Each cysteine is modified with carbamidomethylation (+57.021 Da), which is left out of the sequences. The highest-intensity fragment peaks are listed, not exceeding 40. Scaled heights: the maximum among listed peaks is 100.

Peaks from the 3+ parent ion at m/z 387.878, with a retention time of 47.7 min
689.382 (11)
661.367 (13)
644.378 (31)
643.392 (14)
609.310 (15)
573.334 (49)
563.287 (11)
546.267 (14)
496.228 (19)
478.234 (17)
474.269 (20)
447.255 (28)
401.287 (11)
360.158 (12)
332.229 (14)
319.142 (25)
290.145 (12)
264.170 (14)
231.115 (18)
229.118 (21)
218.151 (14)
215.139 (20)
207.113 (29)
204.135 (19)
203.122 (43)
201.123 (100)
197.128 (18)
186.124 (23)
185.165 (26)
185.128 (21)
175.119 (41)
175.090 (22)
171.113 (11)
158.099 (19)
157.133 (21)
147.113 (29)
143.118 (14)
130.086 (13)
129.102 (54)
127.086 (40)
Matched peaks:
ion	m/z
y1-H2O	129.102
y1-NH3	130.086
y1	147.113
a2	203.122
b2	231.115
y3	332.229
b3	360.158
y4	447.255
y6	689.382
Candidate: MVELEIDGKK
Conf.: 0.99
Elemental formula: C50H88N12O17S
Calculated mass: 1160.6111 Da
Intensity explained: 23%
Backbone bonds with an ion: 6 of 9
Protein's organism: Cupriavidus metallidurans

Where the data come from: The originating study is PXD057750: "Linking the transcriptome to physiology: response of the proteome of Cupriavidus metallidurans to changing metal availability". Organism: Cupriavidus metallidurans CH34. Sample details: medium: Tris-buffered mineral salt medium with sodium gluconate. The peptides result from digestion with trypsin. Spectra were recorded on Orbitrap Exploris 480 using HCD fragmentation.